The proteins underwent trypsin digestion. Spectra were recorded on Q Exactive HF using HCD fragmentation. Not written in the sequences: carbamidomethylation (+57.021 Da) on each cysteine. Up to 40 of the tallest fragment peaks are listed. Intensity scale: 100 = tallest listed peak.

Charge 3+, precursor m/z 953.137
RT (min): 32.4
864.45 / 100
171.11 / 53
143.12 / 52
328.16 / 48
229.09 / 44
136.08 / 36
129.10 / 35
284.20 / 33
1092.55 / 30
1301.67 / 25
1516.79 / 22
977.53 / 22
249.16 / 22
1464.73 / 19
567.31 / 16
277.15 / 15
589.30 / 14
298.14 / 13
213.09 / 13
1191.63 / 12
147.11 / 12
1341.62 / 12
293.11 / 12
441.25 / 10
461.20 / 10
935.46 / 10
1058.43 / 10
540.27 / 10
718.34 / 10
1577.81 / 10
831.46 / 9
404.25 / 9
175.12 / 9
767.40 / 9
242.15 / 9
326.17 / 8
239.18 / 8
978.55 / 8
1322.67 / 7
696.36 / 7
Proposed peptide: AVIYEEDYTKEPDLVDIPAEYKEK [very strong, 99%]
Mods: none | Theoretical neutral mass: 2856.3957 Da | Explained intensity: 72% | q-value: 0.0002 | Precursor neutral mass: 2856.389 Da
What each peak is: y7 at 864.45; b2 at 171.11; a2 at 143.12; imm(Y) at 136.08; y1-18 at 129.10; b3 at 284.20; y9 at 1092.55; y13 at 1516.79; y8 at 977.53; IY-28 internal at 249.16; y4 at 567.31; IY internal at 277.15; PAEYK internal at 589.30; PAE internal at 298.14; PD internal at 213.09; y10 at 1191.63; y1 at 147.11; b11 at 1341.62; YE internal at 293.11; PAEY internal at 461.20; PDLVD internal at 540.27; PAEYKE internal at 718.34; y3 at 404.25; y6 at 767.40; PDL internal at 326.17; y5 at 696.36